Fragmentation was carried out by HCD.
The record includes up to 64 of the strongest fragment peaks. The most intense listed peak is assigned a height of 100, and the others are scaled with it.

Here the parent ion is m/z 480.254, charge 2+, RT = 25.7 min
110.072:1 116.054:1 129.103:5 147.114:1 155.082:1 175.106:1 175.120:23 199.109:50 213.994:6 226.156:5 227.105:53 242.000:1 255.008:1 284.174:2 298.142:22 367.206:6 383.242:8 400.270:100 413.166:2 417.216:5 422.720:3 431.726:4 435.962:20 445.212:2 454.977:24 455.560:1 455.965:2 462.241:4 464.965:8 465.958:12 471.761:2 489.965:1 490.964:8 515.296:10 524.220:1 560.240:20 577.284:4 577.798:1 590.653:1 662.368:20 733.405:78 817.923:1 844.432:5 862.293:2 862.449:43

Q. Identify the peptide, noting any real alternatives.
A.
1. PEAFDPKR (99%)

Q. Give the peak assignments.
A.
- y1, 175.12
- a2, 199.11
- int. PK, 226.16
- b2, 227.11
- b3, 298.14
- y6 2+, 367.21
- y3-NH3, 383.24
- y3, 400.27
- a4, 417.22
- y7-H2O 2+, 422.72
- y7 2+, 431.73
- b4, 445.21
- y4, 515.30
- b5, 560.24
- y5, 662.37
- y6, 733.41
- y7-H2O, 844.43
- y7, 862.45

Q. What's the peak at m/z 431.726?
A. Ion y7 2+ is the peak at m/z 431.726: the last 7 residues (EAFDPKR), charge 2+.

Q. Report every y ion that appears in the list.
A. y1, y3, y4, y5, y6 and y7.

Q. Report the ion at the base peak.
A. That peak, m/z 400.270, is y3: the last 3 residues (PKR), charge 1+.